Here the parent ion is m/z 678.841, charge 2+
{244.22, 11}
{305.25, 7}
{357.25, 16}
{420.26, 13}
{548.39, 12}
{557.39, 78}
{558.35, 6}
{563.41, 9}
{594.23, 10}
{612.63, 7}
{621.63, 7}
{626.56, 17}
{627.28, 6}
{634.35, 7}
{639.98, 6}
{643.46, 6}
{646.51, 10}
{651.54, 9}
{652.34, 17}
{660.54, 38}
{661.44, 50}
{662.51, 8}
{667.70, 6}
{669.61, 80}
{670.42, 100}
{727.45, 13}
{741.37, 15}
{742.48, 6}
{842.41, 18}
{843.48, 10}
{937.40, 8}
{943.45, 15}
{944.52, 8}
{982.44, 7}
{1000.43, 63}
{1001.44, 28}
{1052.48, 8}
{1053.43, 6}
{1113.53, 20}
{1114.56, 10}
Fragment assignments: y6 (670.42); precursor-H2O^2+ (669.61); y5 or y11^2+ (557.39); y10 (1000.43); y10 M+1 (1001.44); y11 (1113.53); y8 (842.41); y6-H2O (652.34); b3 (357.25); y9 (943.45); y7 (741.37); y4 (420.26); y11-H2O^2+ (548.39); b2 (244.22); y11 M+1 (1114.56); y8 M+1 (843.48); b9 (937.40); y9 M+1 (944.52); b10 (1052.48); y3 (305.25); y10-H2O (982.44); y7 M+1 (742.48); b10 M+1 (1053.43)
Sequence: NELGTTALHDASK, probability 99%
Mods: none; Molecular formula: C56H93N17O22; Calculated mass: 1355.6681 Da; Explained intensity: 72%; Bonds covered: 8 of 12; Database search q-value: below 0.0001; Observed mass: 1355.667 Da

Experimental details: Material from Magallana gigas was analysed. Sample conditions: material: gill mitochondria; extract: phosphoprotein-enriched mitochondrial proteins. Digested with trypsin. Fragmentation | CID. The fragment scans are low resolution (about ±0.5 m/z).